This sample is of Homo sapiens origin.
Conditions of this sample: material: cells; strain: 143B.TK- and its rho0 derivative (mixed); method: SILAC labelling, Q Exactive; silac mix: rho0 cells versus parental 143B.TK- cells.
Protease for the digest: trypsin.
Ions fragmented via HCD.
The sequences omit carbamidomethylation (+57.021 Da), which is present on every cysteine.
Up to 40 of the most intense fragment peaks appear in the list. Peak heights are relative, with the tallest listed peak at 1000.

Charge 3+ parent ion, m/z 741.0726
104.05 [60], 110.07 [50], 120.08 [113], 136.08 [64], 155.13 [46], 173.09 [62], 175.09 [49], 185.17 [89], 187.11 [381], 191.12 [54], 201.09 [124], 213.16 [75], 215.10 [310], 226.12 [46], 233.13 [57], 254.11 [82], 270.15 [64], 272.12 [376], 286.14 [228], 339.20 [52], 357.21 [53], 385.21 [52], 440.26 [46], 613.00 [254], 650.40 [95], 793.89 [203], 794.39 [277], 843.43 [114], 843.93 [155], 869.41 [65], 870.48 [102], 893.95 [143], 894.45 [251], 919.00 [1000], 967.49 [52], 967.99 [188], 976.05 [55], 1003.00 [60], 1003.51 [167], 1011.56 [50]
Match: EAALPPVSPLKAALSEEELEK, 60%
Neutral mass: 2220.196 Da
Peak annotations:
104.05 [60] ?, 110.07 [50] ?, 120.08 [113] ?, 136.08 [64] ?, 155.13 [46] ?, 173.09 [62] a2, 175.09 [49] ?, 185.17 [89] ?, 187.11 [381] ?, 191.12 [54] ?, 201.09 [124] b2, 213.16 [75] ?, 215.10 [310] ?, 226.12 [46] ?, 233.13 [57] ?, 254.11 [82] b3-H2O, 270.15 [64] ?, 272.12 [376] b3, 286.14 [228] ?, 339.20 [52] ?, 357.21 [53] a4, 385.21 [52] b4, 440.26 [46] ?, 613.00 [254] ?, 650.40 [95] ?, 793.89 [203] ?, 794.39 [277] ?, 843.43 [114] ?, 843.93 [155] ?, 869.41 [65] ?, 870.48 [102] y16²⁺, 893.95 [143] ?, 894.45 [251] ?, 919.00 [1000] y17²⁺, 967.49 [52] ?, 967.99 [188] ?, 976.05 [55] ?, 1003.00 [60] ?, 1003.51 [167] ?, 1011.56 [50] ?